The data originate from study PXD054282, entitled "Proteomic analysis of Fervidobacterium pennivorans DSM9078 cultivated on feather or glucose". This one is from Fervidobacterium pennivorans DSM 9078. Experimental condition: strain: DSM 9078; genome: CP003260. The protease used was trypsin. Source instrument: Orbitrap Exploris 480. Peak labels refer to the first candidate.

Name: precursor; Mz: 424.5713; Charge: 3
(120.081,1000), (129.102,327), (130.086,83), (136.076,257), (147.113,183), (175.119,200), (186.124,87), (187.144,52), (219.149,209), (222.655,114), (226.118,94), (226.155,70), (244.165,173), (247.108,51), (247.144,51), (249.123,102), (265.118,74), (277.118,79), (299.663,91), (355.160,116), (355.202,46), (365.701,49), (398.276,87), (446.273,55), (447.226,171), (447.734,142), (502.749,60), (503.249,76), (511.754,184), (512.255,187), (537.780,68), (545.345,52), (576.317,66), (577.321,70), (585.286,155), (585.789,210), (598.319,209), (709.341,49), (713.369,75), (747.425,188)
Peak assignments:
- imm F, 120.081
- y1-18, 129.102
- y1-17, 130.086
- y1, 147.113
- b2, 186.124
- y2-18, 226.155
- y2, 244.165
- y5^2, 299.663
- internal EPQ, 355.160
- b4, 398.276
- b5, 545.345
- y5, 598.319
Interpretation: GKIVFEPQEPK (0.99)
Modified residues: none
Elemental formula: C59H94N14O17
Precursor mass error: -0.1 ppm
Intensity explained: 44%
Backbone bonds with an ion: 6 of 10
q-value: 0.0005
Organism: Fervidobacterium pennivorans
Observed mass: 1270.692 Da
Order taken from the database: G1-K2, I3-V4, P7-E9